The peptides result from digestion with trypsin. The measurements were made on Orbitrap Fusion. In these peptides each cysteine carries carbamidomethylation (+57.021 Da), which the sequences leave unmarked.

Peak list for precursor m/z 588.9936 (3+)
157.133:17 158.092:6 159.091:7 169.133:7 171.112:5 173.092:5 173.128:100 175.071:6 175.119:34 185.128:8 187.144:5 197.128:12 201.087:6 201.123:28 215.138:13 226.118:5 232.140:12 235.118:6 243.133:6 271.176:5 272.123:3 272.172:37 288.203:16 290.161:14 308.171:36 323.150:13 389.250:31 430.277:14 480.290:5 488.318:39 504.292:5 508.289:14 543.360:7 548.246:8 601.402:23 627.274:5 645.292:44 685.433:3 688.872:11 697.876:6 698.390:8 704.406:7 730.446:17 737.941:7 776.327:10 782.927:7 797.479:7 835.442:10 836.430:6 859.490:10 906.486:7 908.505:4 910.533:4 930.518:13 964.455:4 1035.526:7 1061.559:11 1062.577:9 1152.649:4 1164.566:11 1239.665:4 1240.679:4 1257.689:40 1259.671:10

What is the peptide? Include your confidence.
- TVAVHPVMAEELVTLR (99%)

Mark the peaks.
{"a2": 173.128, "y11": 1257.689, "y4": 488.318, "internal AVH": 308.171, "y1": 175.119, "y3": 389.250, "b2": 201.123, "y5": 601.402, "y6": 730.446, "y2": 288.203, "b5": 508.289, "y8": 930.518, "internal TL": 215.138, "internal PV": 197.128, "b11": 1164.566, "b13++": 688.872, "y9": 1061.559, "y7": 859.490, "b8": 835.442, "internal PV-CO": 169.133, "b7": 704.406, "y14++": 782.927, "b9": 906.486, "b10": 1035.526, "y1-NH3": 158.092, "internal AE": 201.087, "y12++": 697.876, "internal HP": 235.118, "internal EL": 243.133, "internal TL-CO": 187.144, "internal VA": 171.112, "a5": 480.290, "y2-NH3": 271.176, "internal AE-CO": 173.092, "y11-H2O 13C": 1240.679, "y11-H2O": 1239.665}

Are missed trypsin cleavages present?
The peptide contains none.